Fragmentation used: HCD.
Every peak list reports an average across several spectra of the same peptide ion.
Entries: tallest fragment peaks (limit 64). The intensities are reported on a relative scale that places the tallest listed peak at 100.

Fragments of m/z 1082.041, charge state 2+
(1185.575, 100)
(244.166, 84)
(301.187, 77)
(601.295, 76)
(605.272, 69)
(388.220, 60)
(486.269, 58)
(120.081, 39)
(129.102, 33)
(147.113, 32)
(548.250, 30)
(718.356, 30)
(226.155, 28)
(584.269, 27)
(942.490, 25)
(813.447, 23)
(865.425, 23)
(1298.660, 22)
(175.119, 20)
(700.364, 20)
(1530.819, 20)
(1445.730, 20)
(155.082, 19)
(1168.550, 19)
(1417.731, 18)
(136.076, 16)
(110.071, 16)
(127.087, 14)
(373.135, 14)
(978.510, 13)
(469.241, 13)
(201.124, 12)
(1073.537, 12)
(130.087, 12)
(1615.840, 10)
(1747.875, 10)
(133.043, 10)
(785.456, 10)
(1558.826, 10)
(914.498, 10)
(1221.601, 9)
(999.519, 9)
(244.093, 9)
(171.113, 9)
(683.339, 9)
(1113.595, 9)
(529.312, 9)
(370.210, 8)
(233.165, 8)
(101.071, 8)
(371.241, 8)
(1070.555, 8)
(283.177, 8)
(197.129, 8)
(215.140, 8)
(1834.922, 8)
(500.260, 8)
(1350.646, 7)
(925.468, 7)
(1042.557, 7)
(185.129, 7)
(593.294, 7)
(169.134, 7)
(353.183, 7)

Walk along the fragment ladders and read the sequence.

The precursor ion at m/z 1082.041 carries charge 2+, so its neutral mass is 2162.067 Da.

y ladder (C-terminus first), start = water + proton (19.018):
y1 147.113: +128.095 = K
y2 244.166: +97.053 = P
y3 301.187: +57.021 = G
y4 388.220: +87.033 = S
y? 548.250: +160.030 = a gap, perhaps C + G
y? 605.272: +57.022 = G
y? 718.356: +113.084 = L/I
y? 865.425: +147.069 = F
y? 978.510: +113.085 = L/I
y? 1221.601: +243.091 = a gap, perhaps D + Q, or E + N, or G + W
y? 1350.646: +129.045 = E
Taking the last y ion from MH+ leaves 812.43 = unidentified residues

The b ladder begins at 1.007 (a proton) and is read from the N-terminus:
b? 371.241: +370.234 = unidentified residues
b? 486.269: +115.028 = D
b? 601.295: +115.026 = D
b? 700.364: +99.069 = V
b? 813.447: +113.083 = L/I
b? 942.490: +129.043 = E
b? 999.519: +57.029 = G
b? 1070.555: +71.036 = A
b? 1185.575: +115.020 = D
b? 1298.660: +113.085 = L/I
b? 1445.730: +147.070 = F
b? 1558.826: +113.096 = L/I
b? 1615.840: +57.014 = G

Result: <gap 370.234>DDVLEGADLFLG<gap 160.030>SGPK, incomplete where a mass is shown. Mass does not tell L from I, so L stands for either.

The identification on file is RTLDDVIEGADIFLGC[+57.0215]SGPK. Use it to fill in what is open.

370.234: RTL, 370.233 by calculation
160.030: C[+57.0215], 160.031 by calculation
The peptide's calculated mass is 2162.068 Da.

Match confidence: 99%
Ions assigned:
mz,ion
147.113,y1
244.166,y2
301.187,y3
388.220,y4
548.250,y5
605.272,y6
718.356,y7
865.425,y8
978.510,y9
1221.601,y12
1350.646,y13
371.241,b3
486.269,b4
601.295,b5
700.364,b6
813.447,b7
942.490,b8
999.519,b9
1070.555,b10
1185.575,b11
593.294,b11^2+
1298.660,b12
1445.730,b13
1558.826,b14
1615.840,b15
129.102,y1-H2O
130.087,y1-NH3
226.155,y2-H2O
283.177,y3-H2O
370.210,y4-H2O
469.241,b4-NH3
584.269,b5-NH3
683.339,b6-NH3
925.468,b8-NH3
1168.550,b11-NH3
785.456,a7
914.498,a8
1042.557,a10
1417.731,a13
1530.819,a14
1073.537,precursor-NH3^2+
127.087,internal GP-CO
155.082,internal GP
171.113,internal LG
197.129,internal TL-H2O
215.140,internal TL
244.093,internal GAD
373.135,internal EGAD
120.081,Imm-F
133.043,Imm-C(cam)